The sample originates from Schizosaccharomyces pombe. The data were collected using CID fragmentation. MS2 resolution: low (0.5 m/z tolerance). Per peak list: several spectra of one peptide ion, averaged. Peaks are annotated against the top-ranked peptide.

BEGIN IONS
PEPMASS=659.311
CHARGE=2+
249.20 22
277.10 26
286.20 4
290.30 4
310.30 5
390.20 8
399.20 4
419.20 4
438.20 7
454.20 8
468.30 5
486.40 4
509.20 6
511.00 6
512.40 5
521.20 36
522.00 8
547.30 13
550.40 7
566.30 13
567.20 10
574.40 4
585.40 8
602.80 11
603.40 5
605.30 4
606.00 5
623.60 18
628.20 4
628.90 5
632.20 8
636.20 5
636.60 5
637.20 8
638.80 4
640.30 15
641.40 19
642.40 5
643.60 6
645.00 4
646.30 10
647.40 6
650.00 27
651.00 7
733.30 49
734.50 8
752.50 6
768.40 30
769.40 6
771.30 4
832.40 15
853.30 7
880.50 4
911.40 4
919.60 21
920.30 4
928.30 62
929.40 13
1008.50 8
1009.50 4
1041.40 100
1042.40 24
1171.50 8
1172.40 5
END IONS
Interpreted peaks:
* 438.20 = y3
* 509.20 = y4
* 566.30 = y5
* 768.40 = y7
* 928.30 = y8
* 1041.40 = y9
* 521.20 = y9(2+)
* 602.80 = y10(2+)
* 277.10 = b2
* 390.20 = b3
* 880.50 = b8
* 1008.50 = b9
* 1171.50 = b10
* 636.20 = y6-NH3
* 911.40 = y8-NH3
* 249.20 = a2
* 769.40 = y7+i
* 929.40 = y8+i
* 1009.50 = b9+i
* 1042.40 = y9+i
* 1172.40 = b10+i
Possible peptides:
  IYLC[Carbamidomethyl]DSGAQYK - 0.99
Monoisotopic mass: 1316.6071 Da | Intensity explained: 52% | Bonds covered: 9 of 10 | From protein: Uncharacterized peptidase C22G7.01c (SPAC22G7.01c, Q09795)